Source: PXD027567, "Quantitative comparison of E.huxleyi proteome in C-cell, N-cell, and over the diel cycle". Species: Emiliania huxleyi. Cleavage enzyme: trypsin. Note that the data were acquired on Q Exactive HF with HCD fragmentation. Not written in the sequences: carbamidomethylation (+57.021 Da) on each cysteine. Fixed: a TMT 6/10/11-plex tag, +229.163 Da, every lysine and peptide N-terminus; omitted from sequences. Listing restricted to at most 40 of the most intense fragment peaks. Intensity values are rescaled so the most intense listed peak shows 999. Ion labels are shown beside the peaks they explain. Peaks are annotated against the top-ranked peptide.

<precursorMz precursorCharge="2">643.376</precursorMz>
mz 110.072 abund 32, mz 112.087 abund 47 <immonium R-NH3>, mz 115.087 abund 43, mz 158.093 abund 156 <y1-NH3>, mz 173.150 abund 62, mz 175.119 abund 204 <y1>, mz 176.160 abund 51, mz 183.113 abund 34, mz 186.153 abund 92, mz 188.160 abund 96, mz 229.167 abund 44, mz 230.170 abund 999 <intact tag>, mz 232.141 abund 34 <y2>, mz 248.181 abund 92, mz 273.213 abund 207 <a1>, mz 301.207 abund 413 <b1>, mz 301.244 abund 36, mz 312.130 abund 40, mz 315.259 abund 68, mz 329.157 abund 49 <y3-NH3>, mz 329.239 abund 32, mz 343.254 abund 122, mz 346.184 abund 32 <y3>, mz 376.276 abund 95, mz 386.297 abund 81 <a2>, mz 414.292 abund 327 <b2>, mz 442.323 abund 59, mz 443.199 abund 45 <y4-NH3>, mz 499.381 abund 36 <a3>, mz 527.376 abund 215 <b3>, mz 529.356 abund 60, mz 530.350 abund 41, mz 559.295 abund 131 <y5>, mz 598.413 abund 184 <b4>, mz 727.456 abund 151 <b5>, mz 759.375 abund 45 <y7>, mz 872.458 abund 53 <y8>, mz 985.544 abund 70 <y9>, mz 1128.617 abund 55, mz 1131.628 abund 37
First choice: ALLAEVNNGR
Certainty: very high
PTMs: only the fixed ones
Elemental formula: C52[13C]4H97N16[15N]O17
Calculated monoisotopic mass: 1284.7353 Da
Matched intensity: 75%
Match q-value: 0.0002
Order taken from the database: V6-N7